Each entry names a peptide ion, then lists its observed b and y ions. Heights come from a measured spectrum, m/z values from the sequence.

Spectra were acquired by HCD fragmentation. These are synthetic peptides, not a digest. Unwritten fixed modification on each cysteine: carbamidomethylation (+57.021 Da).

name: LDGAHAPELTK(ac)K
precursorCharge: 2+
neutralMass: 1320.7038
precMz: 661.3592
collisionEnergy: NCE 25
ions:
  147.11: 130  # y1
  229.12: 40  # b2
  286.14: 90  # b3
  317.22: 140  # y2
  357.18: 70  # b4
  418.27: 90  # y3
  483.27: 509  # y8(2+)
  494.24: 310  # b5
  518.79: 40  # y9(2+)
  531.35: 70  # y4
  547.30: 999  # y10(2+)
  565.27: 619  # b6
  588.31: 40  # b11(2+)
  604.82: 210  # y11(2+)
  757.45: 899  # y6
  791.37: 90  # b8
  828.48: 450  # y7
  904.45: 90  # b9
  965.54: 170  # y8
  1005.50: 70  # b10
  1093.60: 40  # y10
  1175.61: 140  # b11

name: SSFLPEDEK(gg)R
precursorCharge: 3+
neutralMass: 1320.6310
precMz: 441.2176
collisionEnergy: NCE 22
ions:
  175.07: 120  # b2
  322.14: 70  # b3
  331.17: 20  # y4(2+)
  417.26: 30  # y2
  444.21: 999  # y6(2+)
  500.76: 200  # y7(2+)
  532.28: 10  # b5
  546.30: 30  # y3
  574.29: 90  # y8(2+)
  617.81: 20  # y9(2+)
  661.33: 70  # y4
  790.37: 30  # y5
  887.42: 160  # y6

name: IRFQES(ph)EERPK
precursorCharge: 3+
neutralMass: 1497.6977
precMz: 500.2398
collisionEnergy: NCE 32
ions:
  147.11: 360  # y1
  200.64: 110  # y3(2+)
  244.17: 340  # y2
  265.16: 280  # y4(2+)
  270.19: 380  # b2
  337.68: 80  # b5(2+)
  400.27: 270  # y3
  417.26: 350  # b3
  529.31: 939  # y4
  545.32: 999  # b4
  658.35: 220  # y5

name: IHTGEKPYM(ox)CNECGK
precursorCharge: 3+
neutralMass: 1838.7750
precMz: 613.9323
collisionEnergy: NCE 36
ions:
  147.11: 120  # y1
  204.13: 230  # y2
  251.15: 999  # b2
  352.20: 80  # b3
  364.16: 290  # y3
  493.21: 90  # y4
  538.26: 30  # b5
  587.72: 110  # y9(2+)
  607.25: 110  # y5
  651.77: 100  # y10(2+)
  744.80: 90  # y12(2+)
  767.28: 240  # y6
  795.32: 200  # y13(2+)
  914.32: 100  # y7
  1077.38: 60  # y8
  1174.43: 330  # y9

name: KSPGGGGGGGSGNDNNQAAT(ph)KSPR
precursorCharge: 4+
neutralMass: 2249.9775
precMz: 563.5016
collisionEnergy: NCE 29
ions:
  216.13: 230  # b2
  271.14: 190  # b7(2+)
  272.17: 240  # y2
  299.65: 290  # b8(2+)
  328.16: 230  # b9(2+)
  359.20: 240  # y3
  400.19: 70  # b11(2+)
  405.70: 150  # y7(2+)
  484.25: 140  # b6
  487.30: 130  # y4
  513.89: 170  # y14(3+)
  526.75: 250  # y9(2+)
  541.27: 320  # b7
  583.77: 470  # y10(2+)
  598.29: 509  # b8
  641.28: 739  # y11(2+)
  655.32: 430  # b9
  679.29: 240  # y22(3+)
  698.30: 559  # y12(2+)
  712.34: 599  # b10
  726.82: 999  # y13(2+)
  770.33: 420  # y14(2+)
  798.84: 200  # y15(2+)
  799.37: 230  # b11
  810.39: 80  # y7
  827.35: 80  # y16(2+)
  856.39: 120  # b12